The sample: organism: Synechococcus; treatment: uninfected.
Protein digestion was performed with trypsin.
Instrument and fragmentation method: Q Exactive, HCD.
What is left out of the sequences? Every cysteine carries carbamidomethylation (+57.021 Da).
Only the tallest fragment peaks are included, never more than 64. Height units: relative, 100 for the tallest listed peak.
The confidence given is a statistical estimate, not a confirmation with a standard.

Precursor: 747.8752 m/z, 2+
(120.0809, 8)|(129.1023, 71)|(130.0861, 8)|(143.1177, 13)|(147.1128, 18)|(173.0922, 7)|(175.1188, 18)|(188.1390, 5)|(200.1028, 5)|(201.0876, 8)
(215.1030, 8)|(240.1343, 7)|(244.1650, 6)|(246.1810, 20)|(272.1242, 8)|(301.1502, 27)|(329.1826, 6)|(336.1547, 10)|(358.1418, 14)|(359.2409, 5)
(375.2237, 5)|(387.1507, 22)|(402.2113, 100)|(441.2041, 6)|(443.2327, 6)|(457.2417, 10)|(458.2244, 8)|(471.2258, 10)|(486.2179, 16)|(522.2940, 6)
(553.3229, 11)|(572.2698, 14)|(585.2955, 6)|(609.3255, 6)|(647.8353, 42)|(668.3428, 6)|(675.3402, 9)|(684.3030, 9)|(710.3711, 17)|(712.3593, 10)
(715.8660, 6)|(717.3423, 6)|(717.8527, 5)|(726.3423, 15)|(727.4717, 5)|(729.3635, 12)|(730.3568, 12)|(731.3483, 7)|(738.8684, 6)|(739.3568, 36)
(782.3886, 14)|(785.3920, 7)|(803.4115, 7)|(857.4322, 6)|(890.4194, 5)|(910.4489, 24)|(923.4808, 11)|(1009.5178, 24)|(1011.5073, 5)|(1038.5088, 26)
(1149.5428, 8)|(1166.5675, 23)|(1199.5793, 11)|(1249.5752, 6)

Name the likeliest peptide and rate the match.
AEKQDNVTSFEVK
Reliability: 0.99

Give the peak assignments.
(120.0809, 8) [F immonium]|(129.1023, 71) [y1-18]|(130.0861, 8) [y1-17]|(143.1177, 13) [unknown]|(147.1128, 18) [y1]|(173.0922, 7) [a2]|(175.1188, 18) [unknown]|(188.1390, 5) [unknown]|(200.1028, 5) [unknown]|(201.0876, 8) [b2]
(215.1030, 8) [unknown]|(240.1343, 7) [unknown]|(244.1650, 6) [unknown]|(246.1810, 20) [y2]|(272.1242, 8) [unknown]|(301.1502, 27) [unknown]|(329.1826, 6) [b3]|(336.1547, 10) [int. TSF]|(358.1418, 14) [unknown]|(359.2409, 5) [unknown]
(375.2237, 5) [y3]|(387.1507, 22) [unknown]|(402.2113, 100) [unknown]|(441.2041, 6) [unknown]|(443.2327, 6) [unknown]|(457.2417, 10) [b4]|(458.2244, 8) [unknown]|(471.2258, 10) [unknown]|(486.2179, 16) [unknown]|(522.2940, 6) [y4]
(553.3229, 11) [unknown]|(572.2698, 14) [b5]|(585.2955, 6) [unknown]|(609.3255, 6) [y5]|(647.8353, 42) [y11^2]|(668.3428, 6) [unknown]|(675.3402, 9) [unknown]|(684.3030, 9) [unknown]|(710.3711, 17) [y6]|(712.3593, 10) [y12^2]
(715.8660, 6) [unknown]|(717.3423, 6) [unknown]|(717.8527, 5) [unknown]|(726.3423, 15) [unknown]|(727.4717, 5) [unknown]|(729.3635, 12) [unknown]|(730.3568, 12) [unknown]|(731.3483, 7) [unknown]|(738.8684, 6) [precursor-18^2]|(739.3568, 36) [precursor-17^2]
(782.3886, 14) [unknown]|(785.3920, 7) [b7]|(803.4115, 7) [unknown]|(857.4322, 6) [unknown]|(890.4194, 5) [unknown]|(910.4489, 24) [unknown]|(923.4808, 11) [y8]|(1009.5178, 24) [unknown]|(1011.5073, 5) [unknown]|(1038.5088, 26) [y9]
(1149.5428, 8) [y10-17]|(1166.5675, 23) [y10]|(1199.5793, 11) [unknown]|(1249.5752, 6) [b11]
Another precursor seems to contribute: GDVDVVQNDGHALR/2 at m/z 747.87, with y1 175.1188; b3 272.1242; y3 359.2409; b4 387.1507; b5 486.2179; y5 553.3229; y7 782.3886; y8 910.4489; y9 1009.5178